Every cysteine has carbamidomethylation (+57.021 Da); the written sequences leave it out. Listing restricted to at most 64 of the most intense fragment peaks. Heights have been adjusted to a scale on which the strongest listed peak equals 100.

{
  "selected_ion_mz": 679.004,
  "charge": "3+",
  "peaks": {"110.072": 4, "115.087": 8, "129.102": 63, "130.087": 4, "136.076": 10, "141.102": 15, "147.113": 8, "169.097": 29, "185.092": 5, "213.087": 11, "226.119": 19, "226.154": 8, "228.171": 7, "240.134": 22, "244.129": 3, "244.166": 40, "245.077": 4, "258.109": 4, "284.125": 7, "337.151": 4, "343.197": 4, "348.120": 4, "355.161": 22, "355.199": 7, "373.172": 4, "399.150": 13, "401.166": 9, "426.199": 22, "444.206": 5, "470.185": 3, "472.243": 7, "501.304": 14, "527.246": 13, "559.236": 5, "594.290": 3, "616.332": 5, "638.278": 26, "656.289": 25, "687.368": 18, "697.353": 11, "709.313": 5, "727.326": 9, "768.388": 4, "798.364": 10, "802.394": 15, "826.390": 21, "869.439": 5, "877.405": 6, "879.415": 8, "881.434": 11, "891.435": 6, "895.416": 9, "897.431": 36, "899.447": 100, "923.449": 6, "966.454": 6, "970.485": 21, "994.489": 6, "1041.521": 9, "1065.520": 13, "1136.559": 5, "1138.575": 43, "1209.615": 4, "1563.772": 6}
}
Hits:
1) VKDEPQEAPAAPDADKEPK 99%
Chemical formula: C87H139N23O33
Backbone bonds with an ion: 15 of 18
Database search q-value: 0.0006
Residues the ladder does not order: V1-K2, P5-Q6, K16-E17
Peak identities:
129.102 y1-H2O
130.087 y1-NH3
141.102 internal AP-CO
147.113 y1
169.097 internal AP
185.092 internal PD-CO
213.087 internal PD
226.119 internal PQ
226.154 y2-H2O
228.171 b2
240.134 internal APA
244.129 internal KD
244.166 y2
245.077 internal DE
258.109 internal QE
284.125 internal APD
337.151 internal EPQ-H2O
343.197 b3
355.161 internal EPQ
355.199 y3-H2O
373.172 internal KDE
399.150 internal PDAD
426.199 internal PQEA
444.206 internal ADKE
470.185 internal DEPQ
472.243 b4
501.304 y4
527.246 internal PDADK
594.290 internal PQEAPA
616.332 y5
656.289 internal PDADKE
687.368 y6
697.353 b6
802.394 y7
826.390 b7
869.439 a8
879.415 b8-H2O
881.434 y8-H2O
895.416 y17-H2O^2
897.431 b8
899.447 y8
970.485 y9
994.489 b9
1041.521 y10
1065.520 b10
1136.559 b11
1138.575 y11
1209.615 y12
1563.772 y15

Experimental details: Species in the dataset: Spodoptera frugiperda and Trichoplusia ni. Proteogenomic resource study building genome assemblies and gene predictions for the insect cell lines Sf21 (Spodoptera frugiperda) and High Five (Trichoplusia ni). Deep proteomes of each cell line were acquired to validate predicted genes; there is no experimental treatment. Conditions of this sample: strain: Sf21; material: cells; extract: tryptic peptides, high pH reversed-phase prefractionated; method: MaxQuant Andromeda peak list, HCD FTMS. Proteins were subjected to digestion with trypsin. Fragment m/z values are singly charged equivalents where a charge could be assigned, and as recorded otherwise.